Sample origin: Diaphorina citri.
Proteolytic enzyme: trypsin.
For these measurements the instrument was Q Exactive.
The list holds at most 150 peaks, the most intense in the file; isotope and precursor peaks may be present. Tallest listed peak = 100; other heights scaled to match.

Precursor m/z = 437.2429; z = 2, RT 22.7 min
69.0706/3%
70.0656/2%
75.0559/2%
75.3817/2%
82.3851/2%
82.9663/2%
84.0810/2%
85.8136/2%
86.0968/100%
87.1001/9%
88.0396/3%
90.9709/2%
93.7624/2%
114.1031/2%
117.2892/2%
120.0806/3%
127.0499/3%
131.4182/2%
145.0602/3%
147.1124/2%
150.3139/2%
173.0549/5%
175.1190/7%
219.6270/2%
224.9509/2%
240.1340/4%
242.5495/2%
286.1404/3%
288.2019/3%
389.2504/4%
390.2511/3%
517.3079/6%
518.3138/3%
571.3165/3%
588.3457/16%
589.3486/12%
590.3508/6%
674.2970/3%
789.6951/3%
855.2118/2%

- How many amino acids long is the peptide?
  The peptide has 8 residues.

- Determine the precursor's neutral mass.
  872.471 Da, from (m/z − 1.00728) × 2.

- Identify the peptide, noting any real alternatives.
  DGIAQTLR
Match probability: 0.99

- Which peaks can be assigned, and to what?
  86.0968: immonium L/I, 588.3457: y5, 589.3486: y5 M+1, 87.1001: immonium L/I M+1, 175.1190: y1, 517.3079: y4, 590.3508: y5 M+2, 173.0549: b2, 389.2504: y3, 286.1404: b3, 88.0396: a1, 145.0602: a2, 518.3138: y4 M+1, 288.2019: y2, 571.3165: y5-NH3

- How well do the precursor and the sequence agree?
  The computed m/z is 437.2431; the error is therefore -0.4 ppm.

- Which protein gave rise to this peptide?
  Aconitate hydratase, mitochondrial (LOC103510188, A0A3Q0IZI1), residues 436 to 443 (other genes whose proteins hold it: 1).